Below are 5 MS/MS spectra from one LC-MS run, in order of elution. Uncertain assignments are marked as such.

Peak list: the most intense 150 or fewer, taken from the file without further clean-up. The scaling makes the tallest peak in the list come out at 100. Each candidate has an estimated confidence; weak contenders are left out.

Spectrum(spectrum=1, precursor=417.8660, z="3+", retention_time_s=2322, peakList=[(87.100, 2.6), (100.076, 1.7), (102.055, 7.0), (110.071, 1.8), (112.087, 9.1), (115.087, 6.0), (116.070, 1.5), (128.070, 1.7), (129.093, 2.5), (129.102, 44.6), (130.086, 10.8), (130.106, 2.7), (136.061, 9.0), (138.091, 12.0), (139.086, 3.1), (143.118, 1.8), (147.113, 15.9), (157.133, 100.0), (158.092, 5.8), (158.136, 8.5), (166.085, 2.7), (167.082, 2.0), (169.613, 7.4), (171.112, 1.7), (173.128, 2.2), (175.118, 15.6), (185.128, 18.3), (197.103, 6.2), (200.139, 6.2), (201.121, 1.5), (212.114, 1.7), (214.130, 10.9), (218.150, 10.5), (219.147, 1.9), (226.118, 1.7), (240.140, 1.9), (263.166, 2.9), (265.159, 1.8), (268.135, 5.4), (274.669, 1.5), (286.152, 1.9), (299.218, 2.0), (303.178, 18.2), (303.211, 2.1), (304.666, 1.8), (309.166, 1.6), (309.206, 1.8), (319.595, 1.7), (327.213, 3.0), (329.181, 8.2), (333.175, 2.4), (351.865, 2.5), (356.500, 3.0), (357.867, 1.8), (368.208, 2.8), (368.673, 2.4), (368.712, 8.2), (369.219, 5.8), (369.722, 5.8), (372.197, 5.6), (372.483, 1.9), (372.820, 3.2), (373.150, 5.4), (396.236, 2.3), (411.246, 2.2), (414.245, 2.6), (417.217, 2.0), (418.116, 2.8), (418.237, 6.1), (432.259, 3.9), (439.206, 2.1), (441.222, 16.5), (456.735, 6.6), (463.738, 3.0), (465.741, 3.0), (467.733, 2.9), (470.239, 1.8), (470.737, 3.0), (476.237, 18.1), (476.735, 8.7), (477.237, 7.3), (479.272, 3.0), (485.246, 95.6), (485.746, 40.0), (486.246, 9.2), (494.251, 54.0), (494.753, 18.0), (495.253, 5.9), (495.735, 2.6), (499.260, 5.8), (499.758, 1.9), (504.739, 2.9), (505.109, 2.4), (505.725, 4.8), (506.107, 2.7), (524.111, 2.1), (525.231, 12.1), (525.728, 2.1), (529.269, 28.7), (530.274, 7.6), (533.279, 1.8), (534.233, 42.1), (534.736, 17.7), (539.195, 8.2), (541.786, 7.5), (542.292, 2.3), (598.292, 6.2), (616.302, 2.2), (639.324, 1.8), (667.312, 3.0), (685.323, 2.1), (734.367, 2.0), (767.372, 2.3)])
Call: ALGSARS[Phospho]PEGAR, 75%; alternatively ALGS[Phospho]ARSPEGAR, 20%
Too few site-determining ions to place the modification firmly.
What each peak is (first sequence): 175.118 -> y1; 303.178 -> y3; 529.269 -> y5; 505.725 -> y9(2+); 534.233 -> y10(2+); 185.128 -> b2; 329.181 -> b4; 158.092 -> y1-17; 286.152 -> y3-17; 598.292 -> y6-98; 456.735 -> y9-98(2+); 485.246 -> y10-98(2+); 525.231 -> y10-18(2+); 541.786 -> y11-98(2+); 157.133 -> a2; 143.118 -> int LG-28; 171.112 -> int LG; 372.197 -> int GSAR; 102.055 -> Imm-E; 112.087 -> Imm-R-17; 158.136 -> a2 13C; 485.746 -> y10-98(2+) 13C; 486.246 -> y10-98(2+) 13C2; 525.728 -> y10-18(2+) 13C; 530.274 -> y5 13C; 534.736 -> y10(2+) 13C; 542.292 -> y11-98(2+) 13C

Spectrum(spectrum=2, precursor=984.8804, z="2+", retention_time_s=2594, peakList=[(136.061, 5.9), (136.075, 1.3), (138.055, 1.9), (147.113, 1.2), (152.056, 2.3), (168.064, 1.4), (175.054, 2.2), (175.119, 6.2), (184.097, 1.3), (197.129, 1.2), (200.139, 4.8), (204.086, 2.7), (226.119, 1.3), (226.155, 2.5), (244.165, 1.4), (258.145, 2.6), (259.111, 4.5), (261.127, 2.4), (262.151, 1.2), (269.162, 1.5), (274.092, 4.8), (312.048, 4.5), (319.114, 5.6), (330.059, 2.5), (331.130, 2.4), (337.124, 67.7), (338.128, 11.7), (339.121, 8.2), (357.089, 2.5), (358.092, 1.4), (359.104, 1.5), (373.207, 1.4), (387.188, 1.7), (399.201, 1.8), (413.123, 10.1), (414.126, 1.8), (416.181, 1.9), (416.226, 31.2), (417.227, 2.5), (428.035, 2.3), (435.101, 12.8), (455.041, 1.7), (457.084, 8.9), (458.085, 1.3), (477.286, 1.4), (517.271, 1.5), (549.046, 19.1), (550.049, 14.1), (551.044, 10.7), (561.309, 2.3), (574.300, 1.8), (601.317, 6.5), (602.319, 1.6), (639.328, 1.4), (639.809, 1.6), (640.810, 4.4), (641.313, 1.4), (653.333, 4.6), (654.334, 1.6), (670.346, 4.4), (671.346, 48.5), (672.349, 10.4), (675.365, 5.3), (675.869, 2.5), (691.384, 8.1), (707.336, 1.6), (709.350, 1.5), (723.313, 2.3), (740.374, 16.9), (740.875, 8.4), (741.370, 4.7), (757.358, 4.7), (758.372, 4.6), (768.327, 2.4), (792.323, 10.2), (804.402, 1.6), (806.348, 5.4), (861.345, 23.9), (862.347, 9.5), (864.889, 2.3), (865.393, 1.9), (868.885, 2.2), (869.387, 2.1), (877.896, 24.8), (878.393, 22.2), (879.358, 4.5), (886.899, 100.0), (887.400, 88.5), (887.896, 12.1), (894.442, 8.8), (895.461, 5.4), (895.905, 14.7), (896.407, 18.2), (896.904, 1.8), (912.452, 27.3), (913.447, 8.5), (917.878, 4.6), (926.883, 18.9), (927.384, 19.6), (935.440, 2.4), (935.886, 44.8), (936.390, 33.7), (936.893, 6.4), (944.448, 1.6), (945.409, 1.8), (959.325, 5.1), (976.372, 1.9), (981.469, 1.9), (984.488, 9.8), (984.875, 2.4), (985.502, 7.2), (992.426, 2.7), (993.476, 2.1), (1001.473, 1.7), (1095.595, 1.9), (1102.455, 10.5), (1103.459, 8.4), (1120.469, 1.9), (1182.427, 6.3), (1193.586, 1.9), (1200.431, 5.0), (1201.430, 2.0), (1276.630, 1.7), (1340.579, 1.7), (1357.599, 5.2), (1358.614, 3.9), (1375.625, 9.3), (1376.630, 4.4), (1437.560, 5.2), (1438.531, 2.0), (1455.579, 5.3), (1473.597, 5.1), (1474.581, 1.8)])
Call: SGDRSGYS[Phospho]S[Phospho]PGSPGTPGSR, 65%; alternatively SGDRSGYS[Phospho]SPGS[Phospho]PGTPGSR, 10%; alternatively S[Phospho]GDRSGYSS[Phospho]PGSPGTPGSR, 10%
Too few site-determining ions to place the modification firmly.
What each peak is (first sequence): 175.119 -> y1; 262.151 -> y2; 416.226 -> y4; 517.271 -> y5; 574.300 -> y6; 671.346 -> y7; 758.372 -> y8; 912.452 -> y10; 416.181 -> b4; 723.313 -> b7; 399.201 -> y4-17; 653.333 -> y7-18; 740.374 -> y8-18; 894.442 -> y10-18; 981.469 -> y11-98; 806.348 -> y16-98(2+); 792.323 -> b8-98; 959.325 -> b9-98; 1200.431 -> b12-98; 1455.579 -> b15-98; 935.886 -> p-98(2+); 976.372 -> p-17(2+); 984.875 -> p(2+); 136.075 -> Imm-Y; 417.227 -> y4 13C; 654.334 -> y7-18 13C; 672.349 -> y7 13C; 913.447 -> y10 13C; 936.390 -> p-98(2+) 13C; 936.893 -> p-98(2+) 13C2; 1201.430 -> b12-98 13C

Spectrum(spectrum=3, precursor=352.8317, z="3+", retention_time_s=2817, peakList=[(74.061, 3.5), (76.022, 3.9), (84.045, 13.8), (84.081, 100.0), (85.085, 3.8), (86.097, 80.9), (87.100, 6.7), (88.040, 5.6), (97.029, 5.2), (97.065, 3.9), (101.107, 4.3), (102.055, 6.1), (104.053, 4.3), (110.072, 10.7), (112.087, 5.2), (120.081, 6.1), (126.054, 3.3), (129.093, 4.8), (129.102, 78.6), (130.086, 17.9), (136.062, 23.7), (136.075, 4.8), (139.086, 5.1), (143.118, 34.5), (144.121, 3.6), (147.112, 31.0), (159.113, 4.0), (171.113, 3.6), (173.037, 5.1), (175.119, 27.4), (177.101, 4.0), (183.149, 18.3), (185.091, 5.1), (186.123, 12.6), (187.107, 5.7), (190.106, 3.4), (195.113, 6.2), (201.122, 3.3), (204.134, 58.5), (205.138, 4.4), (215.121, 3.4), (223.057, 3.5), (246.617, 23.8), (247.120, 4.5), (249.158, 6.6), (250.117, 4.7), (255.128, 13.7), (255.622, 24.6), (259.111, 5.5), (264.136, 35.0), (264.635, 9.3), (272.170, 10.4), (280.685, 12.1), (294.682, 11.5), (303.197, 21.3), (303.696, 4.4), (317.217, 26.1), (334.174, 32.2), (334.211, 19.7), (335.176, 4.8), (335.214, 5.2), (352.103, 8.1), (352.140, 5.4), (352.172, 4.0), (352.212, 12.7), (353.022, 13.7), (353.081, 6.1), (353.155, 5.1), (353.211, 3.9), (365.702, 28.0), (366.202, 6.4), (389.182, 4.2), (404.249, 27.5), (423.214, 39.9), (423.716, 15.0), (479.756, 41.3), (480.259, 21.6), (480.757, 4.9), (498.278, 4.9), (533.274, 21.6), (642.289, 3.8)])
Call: KMES[Phospho]PSLGK, 99%
PTMs: phosphorylation on S4
Molecular formula: C41H74N11O17PS
Backbone bonds with an ion: 5 of 8
What each peak is: 147.112 -> y1; 74.061 -> y1(2+); 204.134 -> y2; 317.217 -> y3; 159.113 -> y3(2+); 404.249 -> y4; 389.182 -> b3; 129.102 -> y1-18; 130.086 -> y1-17; 186.123 -> y2-18; 187.107 -> y2-17; 642.289 -> b6-98; 101.107 -> a1; 84.045 -> Imm-E-18; 84.081 -> Imm-K-17; 86.097 -> Imm-L/I; 102.055 -> Imm-E; 104.053 -> Imm-M; 85.085 -> Imm-K-17 13C; 87.100 -> Imm-L/I 13C; 205.138 -> y2 13C

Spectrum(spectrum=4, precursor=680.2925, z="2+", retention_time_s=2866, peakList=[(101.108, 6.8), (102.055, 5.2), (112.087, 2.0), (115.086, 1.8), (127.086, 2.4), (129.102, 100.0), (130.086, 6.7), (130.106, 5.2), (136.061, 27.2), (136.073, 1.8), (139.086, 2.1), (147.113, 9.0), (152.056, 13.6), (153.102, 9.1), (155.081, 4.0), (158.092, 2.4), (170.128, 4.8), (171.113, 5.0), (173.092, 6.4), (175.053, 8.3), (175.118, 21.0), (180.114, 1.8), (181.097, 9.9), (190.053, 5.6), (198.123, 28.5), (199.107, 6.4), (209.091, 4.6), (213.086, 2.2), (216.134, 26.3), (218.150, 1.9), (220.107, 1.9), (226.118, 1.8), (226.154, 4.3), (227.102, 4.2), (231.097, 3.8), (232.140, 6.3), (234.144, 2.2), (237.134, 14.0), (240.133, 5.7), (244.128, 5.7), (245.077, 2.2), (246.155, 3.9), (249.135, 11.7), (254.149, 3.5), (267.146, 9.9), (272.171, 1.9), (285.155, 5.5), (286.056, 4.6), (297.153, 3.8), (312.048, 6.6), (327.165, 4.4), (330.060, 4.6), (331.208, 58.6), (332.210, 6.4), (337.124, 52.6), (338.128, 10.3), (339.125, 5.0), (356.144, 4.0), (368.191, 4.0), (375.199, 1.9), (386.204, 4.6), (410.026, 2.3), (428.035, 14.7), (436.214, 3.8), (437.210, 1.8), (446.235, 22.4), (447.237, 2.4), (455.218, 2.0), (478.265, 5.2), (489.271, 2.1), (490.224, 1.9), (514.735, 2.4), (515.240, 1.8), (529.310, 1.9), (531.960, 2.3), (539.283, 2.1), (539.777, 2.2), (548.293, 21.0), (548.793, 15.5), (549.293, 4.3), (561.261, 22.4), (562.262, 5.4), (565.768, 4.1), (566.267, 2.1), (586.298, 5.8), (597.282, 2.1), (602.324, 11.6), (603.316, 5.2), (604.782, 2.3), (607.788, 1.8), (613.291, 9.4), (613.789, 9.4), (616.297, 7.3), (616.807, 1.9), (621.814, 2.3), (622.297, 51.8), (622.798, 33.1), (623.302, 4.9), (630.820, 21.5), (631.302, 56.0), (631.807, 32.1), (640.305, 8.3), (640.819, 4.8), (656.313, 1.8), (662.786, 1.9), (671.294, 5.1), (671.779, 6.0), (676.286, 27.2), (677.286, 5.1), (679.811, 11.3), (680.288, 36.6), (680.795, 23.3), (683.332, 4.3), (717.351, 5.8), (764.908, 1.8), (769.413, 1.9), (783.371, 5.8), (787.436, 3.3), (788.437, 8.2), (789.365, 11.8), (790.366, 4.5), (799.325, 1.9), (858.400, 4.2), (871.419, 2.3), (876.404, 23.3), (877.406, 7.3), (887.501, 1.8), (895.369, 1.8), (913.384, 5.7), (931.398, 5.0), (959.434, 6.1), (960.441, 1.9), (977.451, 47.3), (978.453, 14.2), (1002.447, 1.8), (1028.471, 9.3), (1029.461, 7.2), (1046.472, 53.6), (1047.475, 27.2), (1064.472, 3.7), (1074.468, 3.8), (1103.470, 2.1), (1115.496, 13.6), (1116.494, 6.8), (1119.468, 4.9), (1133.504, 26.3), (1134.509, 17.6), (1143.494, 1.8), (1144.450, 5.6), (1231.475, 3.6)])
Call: KSS[Phospho]TSIDDDVGR, 80%; alternatively KSST[Phospho]SIDDDVGR, 15%
Too few site-determining ions to place the modification firmly.
What each peak is (first sequence): 175.118 -> y1; 232.140 -> y2; 331.208 -> y3; 446.235 -> y4; 561.261 -> y5; 676.286 -> y6; 789.365 -> y7; 876.404 -> y8; 977.451 -> y9; 1144.450 -> y10; 1231.475 -> y11; 216.134 -> b2; 799.325 -> b7; 158.092 -> y1-17; 858.400 -> y8-18; 959.434 -> y9-18; 1046.472 -> y10-98; 1133.504 -> y11-98; 198.123 -> b2-18; 199.107 -> b2-17; 285.155 -> b3-98; 386.204 -> b4-98; 931.398 -> b9-98; 101.108 -> a1; 631.302 -> p-98(2+); 671.779 -> p-17(2+); 680.288 -> p(2+); 112.087 -> Imm-R-17; 332.210 -> y3 13C; 447.237 -> y4 13C; 562.262 -> y5 13C; 631.807 -> p-98(2+) 13C; 677.286 -> y6 13C; 680.795 -> p(2+) 13C; 790.366 -> y7 13C; 877.406 -> y8 13C; 960.441 -> y9-18 13C; 978.453 -> y9 13C; 1047.475 -> y10-98 13C; 1134.509 -> y11-98 13C

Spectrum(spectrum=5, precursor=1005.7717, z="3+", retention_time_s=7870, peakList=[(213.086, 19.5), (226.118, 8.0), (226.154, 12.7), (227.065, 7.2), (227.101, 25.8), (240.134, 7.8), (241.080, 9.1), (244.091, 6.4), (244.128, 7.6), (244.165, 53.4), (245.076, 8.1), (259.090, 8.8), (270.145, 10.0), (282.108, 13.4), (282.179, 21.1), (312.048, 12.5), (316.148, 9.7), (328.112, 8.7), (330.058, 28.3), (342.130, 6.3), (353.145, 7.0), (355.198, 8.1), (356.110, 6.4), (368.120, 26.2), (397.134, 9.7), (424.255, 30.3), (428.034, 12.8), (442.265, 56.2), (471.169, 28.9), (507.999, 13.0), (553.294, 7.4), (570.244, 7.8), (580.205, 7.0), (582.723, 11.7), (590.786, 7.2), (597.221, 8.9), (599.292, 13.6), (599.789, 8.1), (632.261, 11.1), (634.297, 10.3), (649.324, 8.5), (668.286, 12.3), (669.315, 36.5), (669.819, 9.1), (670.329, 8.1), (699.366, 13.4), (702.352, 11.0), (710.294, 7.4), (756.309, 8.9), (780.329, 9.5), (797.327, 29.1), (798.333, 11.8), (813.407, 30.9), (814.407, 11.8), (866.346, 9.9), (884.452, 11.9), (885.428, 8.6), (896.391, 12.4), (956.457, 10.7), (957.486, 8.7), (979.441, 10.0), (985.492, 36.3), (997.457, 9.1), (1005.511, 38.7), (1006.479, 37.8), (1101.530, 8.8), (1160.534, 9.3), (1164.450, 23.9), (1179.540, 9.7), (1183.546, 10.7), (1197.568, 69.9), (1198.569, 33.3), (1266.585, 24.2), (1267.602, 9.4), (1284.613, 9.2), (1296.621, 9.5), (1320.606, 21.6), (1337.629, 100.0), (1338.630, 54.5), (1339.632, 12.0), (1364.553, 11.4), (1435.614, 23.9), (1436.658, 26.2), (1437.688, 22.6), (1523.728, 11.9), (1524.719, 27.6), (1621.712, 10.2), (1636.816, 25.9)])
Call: SLS[Phospho]PDDAESLSVLSVAS[Phospho]PDTANQEPTPK, 80%; alternatively S[Phospho]LSPDDAESLSVLSVAS[Phospho]PDTANQEPTPK, 20%
Too few site-determining ions to place the modification firmly.
What each peak is (first sequence): 244.165 -> y2; 442.265 -> y4; 699.366 -> y6; 813.407 -> y7; 884.452 -> y8; 985.492 -> y9; 1197.568 -> y11; 599.292 -> y11(2+); 1364.553 -> y12; 1435.614 -> y13; 1621.712 -> y15; 368.120 -> b3; 580.205 -> b5; 226.154 -> y2-18; 424.255 -> y4-18; 553.294 -> y5-18; 1179.540 -> y11-18; 590.786 -> y11-17(2+); 1266.585 -> y12-98; 1337.629 -> y13-98; 669.315 -> y13-98(2+); 1523.728 -> y15-98; 1636.816 -> y16-98; 270.145 -> b3-98; 668.286 -> b7-98; 797.327 -> b8-98; 997.457 -> b10-98; 1164.450 -> b11-18; 1183.546 -> b12-98; 1296.621 -> b13-98; 213.086 -> int PD; 227.101 -> int EP; 328.112 -> int PDD; 599.789 -> y11(2+) 13C; 669.819 -> y13-98(2+) 13C; 798.333 -> b8-98 13C; 814.407 -> y7 13C; 1198.569 -> y11 13C; 1338.630 -> y13-98 13C; 1339.632 -> y13-98 13C2

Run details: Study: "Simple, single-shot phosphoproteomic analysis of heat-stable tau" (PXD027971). Organisms in this study: Macaca mulatta and Rattus norvegicus. The study develops an antibody-free, single-shot LC-MS/MS method to profile phosphorylation across the whole heat-stable tau protein, first in young versus aged rat frontal cortex and then in rhesus macaque prefrontal cortex. Macaques of different ages, young (<18 years) and aged (>18 years), including an aged animal with known low tau phosphorylation, were analysed. Each sample was run as total lysate and after TiO2 phosphopeptide enrichment, using either DTT or TCEP reduction. Sample details: material: dorsolateral prefrontal cortex; time: 28.6 years of age; age group: aged; extract: heat-stable fraction, TiO2 phosphopeptide enrichment. Digestion was done with trypsin. The instrument used was Q Exactive.